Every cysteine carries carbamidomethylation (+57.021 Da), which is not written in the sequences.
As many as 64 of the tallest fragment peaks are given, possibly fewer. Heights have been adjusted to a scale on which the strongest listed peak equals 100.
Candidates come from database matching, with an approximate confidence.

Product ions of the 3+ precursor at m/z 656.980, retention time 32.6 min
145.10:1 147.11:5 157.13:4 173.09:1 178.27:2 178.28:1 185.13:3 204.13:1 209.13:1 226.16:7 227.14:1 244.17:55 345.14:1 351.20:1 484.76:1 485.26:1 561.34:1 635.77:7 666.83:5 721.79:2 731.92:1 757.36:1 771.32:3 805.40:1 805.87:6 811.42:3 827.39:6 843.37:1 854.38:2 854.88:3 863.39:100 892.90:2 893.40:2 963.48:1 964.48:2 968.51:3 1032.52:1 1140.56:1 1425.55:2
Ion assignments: [(147.11, "y(1)"), (244.17, "y(2)"), (843.37, "y(14)²⁺"), (892.90, "y(15)²⁺"), (185.13, "b(2)"), (666.83, "b(12)²⁺"), (805.87, "b(14)²⁺"), (863.39, "b(15)²⁺"), (226.16, "y(2)-H2O"), (227.14, "y(2)-NH3"), (854.38, "b(15)-H2O²⁺"), (854.88, "b(15)-NH3²⁺"), (157.13, "a(2)"), (485.26, "RRGD internal"), (893.40, "y(15)²⁺+i")]
Best match: ALVGDFMNRRGDYDDPK
P(correct): 0.90
Close rivals: -
Molecular formula: C84H129N25O28S
Calculated monoisotopic mass: 1967.9160 Da
Share of listed intensity explained: 81%
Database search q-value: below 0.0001
Source protein: General transcription factor 3C polypeptide 1 (GTF3C1, Q12789)
Protein positions: 1345-1361
Protein's organism: Homo sapiens
Measured neutral mass: 1967.918 Da
Residues the ladder does not order: A1-L2, G4-D12, Y13-D14

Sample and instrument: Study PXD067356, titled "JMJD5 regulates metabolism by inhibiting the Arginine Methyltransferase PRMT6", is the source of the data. The study's record names Homo sapiens and Mus musculus. The sample: genotype: JMJD5 catalytically dead mutant. Proteolysis was carried out with trypsin. These are HCD spectra acquired on Orbitrap Fusion Lumos.